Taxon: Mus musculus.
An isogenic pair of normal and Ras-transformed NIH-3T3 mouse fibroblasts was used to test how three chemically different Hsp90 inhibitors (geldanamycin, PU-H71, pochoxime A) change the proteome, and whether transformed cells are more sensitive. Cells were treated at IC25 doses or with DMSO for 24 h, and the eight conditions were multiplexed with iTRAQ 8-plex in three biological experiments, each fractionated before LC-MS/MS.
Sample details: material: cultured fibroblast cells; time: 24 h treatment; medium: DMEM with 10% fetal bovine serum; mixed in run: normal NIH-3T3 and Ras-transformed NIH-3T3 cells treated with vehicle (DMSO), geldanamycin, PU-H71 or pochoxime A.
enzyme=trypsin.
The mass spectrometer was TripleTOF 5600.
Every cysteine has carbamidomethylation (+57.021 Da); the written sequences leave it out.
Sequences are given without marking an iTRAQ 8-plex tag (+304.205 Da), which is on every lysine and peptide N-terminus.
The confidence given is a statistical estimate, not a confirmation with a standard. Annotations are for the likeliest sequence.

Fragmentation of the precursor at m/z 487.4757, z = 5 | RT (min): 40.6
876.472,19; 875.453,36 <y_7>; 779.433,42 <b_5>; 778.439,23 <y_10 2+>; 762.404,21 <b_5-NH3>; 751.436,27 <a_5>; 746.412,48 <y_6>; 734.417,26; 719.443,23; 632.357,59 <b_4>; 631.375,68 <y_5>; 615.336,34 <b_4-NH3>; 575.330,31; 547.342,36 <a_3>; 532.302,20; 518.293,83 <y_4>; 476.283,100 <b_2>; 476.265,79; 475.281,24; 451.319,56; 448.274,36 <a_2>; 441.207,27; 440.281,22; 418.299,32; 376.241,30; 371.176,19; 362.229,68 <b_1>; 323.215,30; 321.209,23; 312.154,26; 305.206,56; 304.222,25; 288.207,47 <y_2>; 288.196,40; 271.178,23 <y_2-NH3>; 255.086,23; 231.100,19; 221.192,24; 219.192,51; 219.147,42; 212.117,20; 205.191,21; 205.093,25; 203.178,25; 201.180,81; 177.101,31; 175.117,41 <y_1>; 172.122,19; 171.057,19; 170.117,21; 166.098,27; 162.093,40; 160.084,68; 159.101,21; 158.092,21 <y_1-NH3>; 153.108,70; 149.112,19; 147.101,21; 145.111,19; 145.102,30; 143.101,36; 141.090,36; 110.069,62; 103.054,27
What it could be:
1) GNVGFVFTKEDLTEIR | high
PTMs: only the fixed ones; Calculated mass: 2432.3525 Da; Precursor error: -4.3 ppm; Explained intensity: 35%; Organism: Mus musculus; Measured neutral mass: 2432.342 Da; Stretches of unproven order: V3-G4, F7-K9, T13-E14